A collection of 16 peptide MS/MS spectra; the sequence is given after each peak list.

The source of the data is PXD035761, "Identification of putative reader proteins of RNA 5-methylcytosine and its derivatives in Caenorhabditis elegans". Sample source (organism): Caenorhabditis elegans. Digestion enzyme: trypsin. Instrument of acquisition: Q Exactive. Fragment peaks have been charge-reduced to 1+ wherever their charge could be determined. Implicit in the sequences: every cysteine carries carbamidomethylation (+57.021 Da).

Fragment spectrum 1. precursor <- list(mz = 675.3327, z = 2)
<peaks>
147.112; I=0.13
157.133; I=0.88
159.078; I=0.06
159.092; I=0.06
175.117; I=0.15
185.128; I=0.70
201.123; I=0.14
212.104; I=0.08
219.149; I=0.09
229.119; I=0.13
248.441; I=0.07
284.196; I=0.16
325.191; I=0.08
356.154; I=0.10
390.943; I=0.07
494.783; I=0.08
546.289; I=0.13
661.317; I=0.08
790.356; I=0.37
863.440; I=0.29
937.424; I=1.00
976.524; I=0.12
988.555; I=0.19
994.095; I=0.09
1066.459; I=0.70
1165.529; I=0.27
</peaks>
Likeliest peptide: ALVEFEDELER
Match confidence: 99%
Formula: C59H92N14O22 | Explained intensity: 76% | Source protein: Tubulin polyglutamylase ttll-4 (ttll-4, Q09647) | Neutral mass: 1348.651 Da
Assigned peaks:
a2 157.133
y1 175.117
b2 185.128
internal VE-CO 201.123
internal VE 229.119
b3 284.196
y4 546.289
y5 661.317
y6 790.356
y7 937.424
y8 1066.459
y9 1165.529

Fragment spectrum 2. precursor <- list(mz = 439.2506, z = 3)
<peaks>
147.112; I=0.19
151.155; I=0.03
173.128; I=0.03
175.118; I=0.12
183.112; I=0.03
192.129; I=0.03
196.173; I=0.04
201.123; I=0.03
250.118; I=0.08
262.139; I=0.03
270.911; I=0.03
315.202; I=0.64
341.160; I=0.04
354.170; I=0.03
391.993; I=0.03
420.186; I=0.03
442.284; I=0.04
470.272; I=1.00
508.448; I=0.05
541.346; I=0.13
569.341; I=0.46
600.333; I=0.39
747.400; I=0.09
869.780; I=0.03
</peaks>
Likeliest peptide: RALEVFGLDPAK
Match confidence: 90%
Formula: C60H98N16O17 | Explained intensity: 81% | Source protein: Serine hydroxymethyltransferase (mel-32, P50432) | Neutral mass: 1314.730 Da
Assigned peaks:
y1 147.112
y2-NH3 201.123
y3 315.202
b4 470.272
a5 541.346
b5 569.341
y6 600.333
y7 747.400

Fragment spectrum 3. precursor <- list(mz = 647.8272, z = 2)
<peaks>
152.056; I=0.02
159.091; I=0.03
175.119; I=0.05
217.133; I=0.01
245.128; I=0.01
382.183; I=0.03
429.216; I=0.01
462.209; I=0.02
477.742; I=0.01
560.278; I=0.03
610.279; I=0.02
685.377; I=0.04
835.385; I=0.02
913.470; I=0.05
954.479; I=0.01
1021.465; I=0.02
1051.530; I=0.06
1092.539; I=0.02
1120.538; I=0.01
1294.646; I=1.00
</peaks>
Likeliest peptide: (pyro)-QNRPMPQWVR
Match confidence: 99%
Formula: C57H87N19O14S | Explained intensity: 89% | Source protein: Large ribosomal subunit protein eL39 (rpl-39, P52814) | Neutral mass: 1293.640 Da
Assigned peaks:
imm W 159.091
y1 175.119
b3 382.183
b4-NH3 462.209
b5 610.279
y5 685.377
b7 835.385
y7 913.470
b8 1021.465
a9 1092.539
b9 1120.538
p 1294.646

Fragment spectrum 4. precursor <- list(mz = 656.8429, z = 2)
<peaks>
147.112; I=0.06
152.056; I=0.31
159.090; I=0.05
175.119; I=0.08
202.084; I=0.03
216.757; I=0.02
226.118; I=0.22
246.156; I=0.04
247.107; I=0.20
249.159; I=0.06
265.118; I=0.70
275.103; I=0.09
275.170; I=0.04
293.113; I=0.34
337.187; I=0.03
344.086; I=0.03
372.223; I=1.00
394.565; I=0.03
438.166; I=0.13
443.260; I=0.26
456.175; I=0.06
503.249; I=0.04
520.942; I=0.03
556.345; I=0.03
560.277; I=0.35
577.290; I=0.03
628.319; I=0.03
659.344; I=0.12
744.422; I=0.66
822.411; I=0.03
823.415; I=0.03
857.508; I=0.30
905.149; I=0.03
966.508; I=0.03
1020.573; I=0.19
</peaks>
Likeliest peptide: EYYLSTLAPQK
Match confidence: 99%
Formula: C61H93N13O19 | Explained intensity: 72% | Source protein: Pre-mRNA-splicing factor SYF2 (CELE_K07A12.5, A0A0K3ATL3) | Neutral mass: 1311.671 Da
Assigned peaks:
y1 147.112
internal PQ 226.118
a2 265.118
b2-H2O 275.103
y2 275.170
b2 293.113
y3 372.223
b3-H2O 438.166
y4 443.260
b3 456.175
y5 556.345
y7 744.422
y8 857.508
y9 1020.573

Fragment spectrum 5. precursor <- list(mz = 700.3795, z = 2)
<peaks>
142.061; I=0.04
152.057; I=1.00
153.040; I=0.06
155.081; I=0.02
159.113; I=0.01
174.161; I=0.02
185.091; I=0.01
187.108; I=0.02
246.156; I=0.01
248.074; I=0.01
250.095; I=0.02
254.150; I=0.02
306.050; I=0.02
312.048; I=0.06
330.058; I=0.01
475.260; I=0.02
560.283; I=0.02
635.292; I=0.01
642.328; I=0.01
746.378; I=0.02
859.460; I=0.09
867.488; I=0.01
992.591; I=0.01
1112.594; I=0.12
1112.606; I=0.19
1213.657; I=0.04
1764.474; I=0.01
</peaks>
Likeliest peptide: SVTPGVLEAAGTAAR
Match confidence: 90%
Formula: C59H102N18O21 | Explained intensity: 23% | Neutral mass: 1398.744 Da
Assigned peaks:
a2 159.113
b2 187.108
y2 246.156
internal PGV 254.150
y5 475.260
y8 746.378
y9 859.460
y12 1112.606
y13 1213.657

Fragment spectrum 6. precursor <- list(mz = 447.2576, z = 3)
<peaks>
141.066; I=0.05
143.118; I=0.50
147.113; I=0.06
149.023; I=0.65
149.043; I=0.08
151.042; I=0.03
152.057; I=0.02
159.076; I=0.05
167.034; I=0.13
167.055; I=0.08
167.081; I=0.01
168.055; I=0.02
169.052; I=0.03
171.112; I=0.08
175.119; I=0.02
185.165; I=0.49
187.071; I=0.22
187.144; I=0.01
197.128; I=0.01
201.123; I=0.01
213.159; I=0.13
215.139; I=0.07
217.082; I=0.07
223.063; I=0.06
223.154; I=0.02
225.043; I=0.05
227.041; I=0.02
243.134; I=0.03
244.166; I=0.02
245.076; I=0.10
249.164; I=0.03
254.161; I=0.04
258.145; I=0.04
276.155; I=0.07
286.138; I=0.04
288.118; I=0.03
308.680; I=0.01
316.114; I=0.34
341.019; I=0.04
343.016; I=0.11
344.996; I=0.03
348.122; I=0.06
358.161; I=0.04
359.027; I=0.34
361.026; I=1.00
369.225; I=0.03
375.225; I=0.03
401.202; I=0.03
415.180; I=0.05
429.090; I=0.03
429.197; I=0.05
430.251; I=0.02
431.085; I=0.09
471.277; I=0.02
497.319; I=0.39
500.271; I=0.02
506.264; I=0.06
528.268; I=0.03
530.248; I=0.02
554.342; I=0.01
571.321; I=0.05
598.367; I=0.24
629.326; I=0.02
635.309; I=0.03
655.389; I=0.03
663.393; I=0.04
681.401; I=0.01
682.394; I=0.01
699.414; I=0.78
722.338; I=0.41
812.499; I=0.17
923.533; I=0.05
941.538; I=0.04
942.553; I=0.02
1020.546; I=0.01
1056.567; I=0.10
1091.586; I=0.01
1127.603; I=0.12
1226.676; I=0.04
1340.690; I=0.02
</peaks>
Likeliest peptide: IVADEITTPRPK
Match confidence: 99%
Formula: C59H102N16O19 | Explained intensity: 39% | Source protein: DNA replication licensing factor mcm-5 (mcm-5, Q21902) | Neutral mass: 1338.751 Da
Assigned peaks:
y1 147.113
a2 185.165
b2 213.159
y2 244.166
y4++ 249.164
internal VAD 286.138
internal ADE 316.114
internal DEI 358.161
internal VADE 415.180
internal ADEI 429.197
y8++ 471.277
y4 497.319
a5 500.271
b5 528.268
y5 598.367
y6-H2O 681.401
y6-NH3 682.394
y6 699.414
y7 812.499
y8-H2O 923.533
y8 941.538
y9 1056.567
y10 1127.603
y11 1226.676

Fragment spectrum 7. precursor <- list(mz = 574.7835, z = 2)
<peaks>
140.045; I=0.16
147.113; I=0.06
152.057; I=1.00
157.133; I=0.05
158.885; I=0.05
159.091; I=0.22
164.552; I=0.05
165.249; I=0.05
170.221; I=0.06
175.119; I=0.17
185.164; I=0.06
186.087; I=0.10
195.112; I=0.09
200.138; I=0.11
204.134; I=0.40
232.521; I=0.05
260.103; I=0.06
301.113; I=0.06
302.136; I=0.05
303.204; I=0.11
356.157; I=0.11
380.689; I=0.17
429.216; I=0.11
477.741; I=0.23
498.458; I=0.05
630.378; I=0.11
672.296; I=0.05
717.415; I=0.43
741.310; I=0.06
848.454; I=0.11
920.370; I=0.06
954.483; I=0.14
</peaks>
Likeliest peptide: AGGDMSVDLVGK
Match confidence: 99%
Formula: C47H81N13O18S | Explained intensity: 31% | Source protein: Dynein heavy chain, cytoplasmic (dhc-1, Q19020) | Neutral mass: 1147.552 Da
Assigned peaks:
y1 147.113
b3 186.087
y2 204.134
b4 301.113
internal SVD 302.136
y3 303.204
y6 630.378
y7 717.415
y8 848.454

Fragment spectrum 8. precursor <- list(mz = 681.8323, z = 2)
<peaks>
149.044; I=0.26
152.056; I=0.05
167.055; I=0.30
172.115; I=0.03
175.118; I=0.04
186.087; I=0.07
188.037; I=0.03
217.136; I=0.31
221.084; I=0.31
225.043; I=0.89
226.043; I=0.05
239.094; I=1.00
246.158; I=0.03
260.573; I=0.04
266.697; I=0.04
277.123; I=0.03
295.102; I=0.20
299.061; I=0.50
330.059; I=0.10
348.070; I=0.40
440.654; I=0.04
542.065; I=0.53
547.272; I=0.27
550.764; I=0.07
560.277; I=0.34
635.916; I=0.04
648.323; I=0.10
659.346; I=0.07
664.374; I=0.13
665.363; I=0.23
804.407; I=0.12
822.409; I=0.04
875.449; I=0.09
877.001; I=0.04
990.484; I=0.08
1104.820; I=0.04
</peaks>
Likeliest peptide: MLQDAGVTPTSDK
Match confidence: 90%
Formula: C56H95N15O22S | Explained intensity: 15% | Source protein: Tat-binding homolog 7 (lex-1, P54816) | Neutral mass: 1361.650 Da
Assigned peaks:
a2 217.136
y5 547.272
y11-H2O++ 550.764
y6 648.323
y8 804.407
y9 875.449
y10 990.484

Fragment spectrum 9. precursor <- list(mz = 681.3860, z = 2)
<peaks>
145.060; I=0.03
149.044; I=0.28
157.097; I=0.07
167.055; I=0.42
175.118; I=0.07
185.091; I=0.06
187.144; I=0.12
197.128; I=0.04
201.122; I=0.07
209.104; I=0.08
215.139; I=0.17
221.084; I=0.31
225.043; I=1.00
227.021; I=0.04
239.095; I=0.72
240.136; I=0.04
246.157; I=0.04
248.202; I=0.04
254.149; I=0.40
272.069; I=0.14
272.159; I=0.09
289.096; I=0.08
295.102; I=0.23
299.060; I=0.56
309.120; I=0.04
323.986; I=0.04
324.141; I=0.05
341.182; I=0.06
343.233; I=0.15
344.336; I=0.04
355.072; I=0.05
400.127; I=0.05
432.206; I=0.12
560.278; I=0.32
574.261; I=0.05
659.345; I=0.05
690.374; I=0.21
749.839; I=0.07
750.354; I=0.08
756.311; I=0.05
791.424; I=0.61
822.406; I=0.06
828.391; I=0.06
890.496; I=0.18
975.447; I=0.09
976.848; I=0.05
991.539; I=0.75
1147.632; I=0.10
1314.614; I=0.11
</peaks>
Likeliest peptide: LTGVTVTGAQTSVK
Match confidence: 90%
Formula: C58H104N16O21 | Explained intensity: 31% | Source protein: uS12 prolyl 3-hydroxylase (C17G10.1, Q09973) | Neutral mass: 1360.757 Da
Assigned peaks:
a2 187.144
b2-H2O 197.128
b2 215.139
b3-H2O 254.149
b3 272.159
y7 690.374
y8 791.424
y9 890.496
y10 991.539
y12 1147.632

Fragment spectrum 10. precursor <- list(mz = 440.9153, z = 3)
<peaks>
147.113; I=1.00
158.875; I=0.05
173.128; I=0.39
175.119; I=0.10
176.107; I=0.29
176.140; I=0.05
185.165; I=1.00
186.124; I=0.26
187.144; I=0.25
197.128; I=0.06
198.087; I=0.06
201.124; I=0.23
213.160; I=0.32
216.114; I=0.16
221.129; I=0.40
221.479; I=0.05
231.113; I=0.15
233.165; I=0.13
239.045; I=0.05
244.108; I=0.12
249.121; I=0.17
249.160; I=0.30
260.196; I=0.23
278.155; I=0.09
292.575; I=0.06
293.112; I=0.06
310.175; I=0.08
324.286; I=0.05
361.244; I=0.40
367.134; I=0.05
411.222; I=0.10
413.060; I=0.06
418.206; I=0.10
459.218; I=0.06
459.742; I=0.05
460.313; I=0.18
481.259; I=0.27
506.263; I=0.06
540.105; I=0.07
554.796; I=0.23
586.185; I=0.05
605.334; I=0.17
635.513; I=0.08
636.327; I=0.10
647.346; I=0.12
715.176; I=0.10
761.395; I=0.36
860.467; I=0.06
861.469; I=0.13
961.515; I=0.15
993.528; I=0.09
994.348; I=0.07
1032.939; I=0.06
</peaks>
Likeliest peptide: VLFTVNHVTYK
Match confidence: 99%
Formula: C63H97N15O16 | Explained intensity: 40% | Source protein: Acetoacetyl-CoA synthetase (sur-5, Q21166) | Neutral mass: 1319.724 Da
Assigned peaks:
y1 147.113
a2 185.165
b2 213.160
y2 310.175
y3 411.222
y8++ 481.259
y9++ 554.796
y5 647.346
y6 761.395
y7 860.467
y8 961.515

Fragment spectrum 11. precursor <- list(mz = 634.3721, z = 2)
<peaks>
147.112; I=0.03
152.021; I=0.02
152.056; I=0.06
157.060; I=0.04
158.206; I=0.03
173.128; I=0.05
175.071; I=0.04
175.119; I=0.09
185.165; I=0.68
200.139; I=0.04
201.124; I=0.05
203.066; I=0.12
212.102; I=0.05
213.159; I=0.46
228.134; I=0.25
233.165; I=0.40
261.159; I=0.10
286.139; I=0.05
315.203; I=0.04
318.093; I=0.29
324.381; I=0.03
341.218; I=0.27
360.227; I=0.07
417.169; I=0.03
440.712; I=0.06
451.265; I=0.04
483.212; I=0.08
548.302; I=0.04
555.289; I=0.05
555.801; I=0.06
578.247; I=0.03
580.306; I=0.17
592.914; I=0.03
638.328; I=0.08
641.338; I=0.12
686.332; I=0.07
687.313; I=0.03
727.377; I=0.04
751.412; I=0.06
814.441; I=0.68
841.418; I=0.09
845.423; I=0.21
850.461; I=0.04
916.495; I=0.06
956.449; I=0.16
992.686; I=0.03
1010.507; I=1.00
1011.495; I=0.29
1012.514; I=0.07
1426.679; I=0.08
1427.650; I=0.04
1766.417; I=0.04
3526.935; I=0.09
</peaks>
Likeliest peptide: LNLLPSEVLNR
Match confidence: 90%
Formula: C56H98N16O17 | Explained intensity: 19% | Source protein: Phosphatidate cytidylyltransferase, mitochondrial (Y71F9B.2, Q9N4G7) | Neutral mass: 1266.730 Da
Assigned peaks:
y1 175.119
a2 200.139
b2 228.134
b3 341.218
y7 814.441

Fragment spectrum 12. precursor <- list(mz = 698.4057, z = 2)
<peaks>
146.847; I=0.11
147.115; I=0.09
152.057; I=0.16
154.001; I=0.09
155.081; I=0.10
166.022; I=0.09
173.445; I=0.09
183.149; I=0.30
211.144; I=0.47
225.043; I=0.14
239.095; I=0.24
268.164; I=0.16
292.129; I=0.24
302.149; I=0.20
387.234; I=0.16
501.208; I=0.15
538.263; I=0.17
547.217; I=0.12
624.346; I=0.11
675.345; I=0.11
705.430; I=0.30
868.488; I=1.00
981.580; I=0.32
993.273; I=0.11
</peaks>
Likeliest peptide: FGPLLYGAFVIAK
Match confidence: 90%
Formula: C71H106N14O15 | Explained intensity: 46% | Source protein: rRNA-processing protein UTP23 homolog (C34E10.10, Q95QS4) | Neutral mass: 1394.797 Da
Assigned peaks:
y1 147.115
internal GPL 268.164
internal YGA 292.129
b3 302.149
y7 705.430
y8 868.488
y9 981.580

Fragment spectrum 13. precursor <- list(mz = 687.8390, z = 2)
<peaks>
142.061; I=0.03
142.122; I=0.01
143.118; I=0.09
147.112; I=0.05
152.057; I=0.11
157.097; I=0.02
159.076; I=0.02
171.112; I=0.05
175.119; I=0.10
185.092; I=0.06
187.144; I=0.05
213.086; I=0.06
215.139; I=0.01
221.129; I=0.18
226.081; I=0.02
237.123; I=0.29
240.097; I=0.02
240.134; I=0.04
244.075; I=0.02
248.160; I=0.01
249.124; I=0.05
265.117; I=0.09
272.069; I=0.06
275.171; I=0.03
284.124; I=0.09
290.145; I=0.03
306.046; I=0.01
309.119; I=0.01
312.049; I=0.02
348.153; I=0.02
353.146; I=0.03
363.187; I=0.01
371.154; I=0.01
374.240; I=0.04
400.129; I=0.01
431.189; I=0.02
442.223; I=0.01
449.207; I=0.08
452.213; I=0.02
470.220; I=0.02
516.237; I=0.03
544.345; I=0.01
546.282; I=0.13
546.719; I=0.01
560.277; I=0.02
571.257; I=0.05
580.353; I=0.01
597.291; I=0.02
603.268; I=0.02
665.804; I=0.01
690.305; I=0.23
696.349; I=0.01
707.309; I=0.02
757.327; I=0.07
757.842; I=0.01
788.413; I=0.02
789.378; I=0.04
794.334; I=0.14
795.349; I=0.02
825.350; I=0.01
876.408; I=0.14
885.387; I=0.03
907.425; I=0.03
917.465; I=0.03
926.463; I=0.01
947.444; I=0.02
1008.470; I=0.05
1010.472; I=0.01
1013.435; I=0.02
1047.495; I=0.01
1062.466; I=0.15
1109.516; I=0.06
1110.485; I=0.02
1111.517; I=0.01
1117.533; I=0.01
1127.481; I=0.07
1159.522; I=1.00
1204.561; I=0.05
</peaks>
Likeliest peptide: AVSAEEDEAVVGAK
Match confidence: 90%
Formula: C57H95N15O24 | Explained intensity: 9% | Source protein: ARC105/Med15 mediator subunit C-terminal domain-containing protein (CELE_Y75B8A.8, Q9XW73) | Neutral mass: 1373.663 Da
Assigned peaks:
a2 143.118
y1 147.112
b2 171.112
b3-H2O 240.134
y3 275.171
y4 374.240
y6 544.345
y8 788.413
y9 917.465
y11 1117.533
y12 1204.561

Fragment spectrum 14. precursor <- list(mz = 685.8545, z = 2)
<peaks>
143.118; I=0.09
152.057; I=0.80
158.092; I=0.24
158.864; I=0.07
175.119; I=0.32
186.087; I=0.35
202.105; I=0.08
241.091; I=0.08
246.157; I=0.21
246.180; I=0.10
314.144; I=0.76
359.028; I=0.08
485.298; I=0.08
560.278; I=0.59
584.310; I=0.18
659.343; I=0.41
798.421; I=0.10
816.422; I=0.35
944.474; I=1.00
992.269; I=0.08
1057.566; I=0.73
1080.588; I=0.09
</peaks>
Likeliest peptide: NAQLQEQELAAR
Match confidence: 99%
Formula: C56H95N19O21 | Explained intensity: 62% | Source protein: Glutamine/asparagine-rich protein mdt-30 (mdt-30, P34428) | Neutral mass: 1369.694 Da
Assigned peaks:
a2 158.092
y1 175.119
b2 186.087
y2 246.157
b3 314.144
y10-H2O++ 584.310
y7-H2O 798.421
y7 816.422
y8 944.474
y9 1057.566

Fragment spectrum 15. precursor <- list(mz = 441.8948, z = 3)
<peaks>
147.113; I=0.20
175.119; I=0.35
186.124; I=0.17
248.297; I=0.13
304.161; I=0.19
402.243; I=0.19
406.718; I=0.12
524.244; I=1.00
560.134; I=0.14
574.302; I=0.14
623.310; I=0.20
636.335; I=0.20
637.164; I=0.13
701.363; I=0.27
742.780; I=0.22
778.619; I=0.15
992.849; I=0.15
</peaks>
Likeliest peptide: KPFNVDVGYER
Match confidence: 90%
Formula: C60H90N16O18 | Explained intensity: 51% | Source protein: Actin-related protein 3 (arx-1, Q9N4I0) | Neutral mass: 1322.663 Da
Assigned peaks:
y1 175.119
y2 304.161
y4 524.244
y5 623.310
b6 701.363

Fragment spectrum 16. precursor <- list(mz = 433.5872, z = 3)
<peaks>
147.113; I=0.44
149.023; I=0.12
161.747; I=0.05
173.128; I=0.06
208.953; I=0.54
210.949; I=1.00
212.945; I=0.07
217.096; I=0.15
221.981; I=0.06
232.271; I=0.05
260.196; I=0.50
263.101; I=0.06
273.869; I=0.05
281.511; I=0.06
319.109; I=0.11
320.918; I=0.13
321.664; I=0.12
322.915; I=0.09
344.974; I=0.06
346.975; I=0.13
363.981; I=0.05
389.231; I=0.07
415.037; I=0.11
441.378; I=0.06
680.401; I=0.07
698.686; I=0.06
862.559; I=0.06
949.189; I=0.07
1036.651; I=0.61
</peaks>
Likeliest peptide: FDPIRELAPLK
Match confidence: 90%
Formula: C61H99N15O16 | Explained intensity: 32% | Source protein: THO complex subunit 2 (CELE_T21B10.3, Q22624) | Neutral mass: 1297.740 Da
Assigned peaks:
y1 147.113
y2 260.196
b2 263.101
y9 1036.651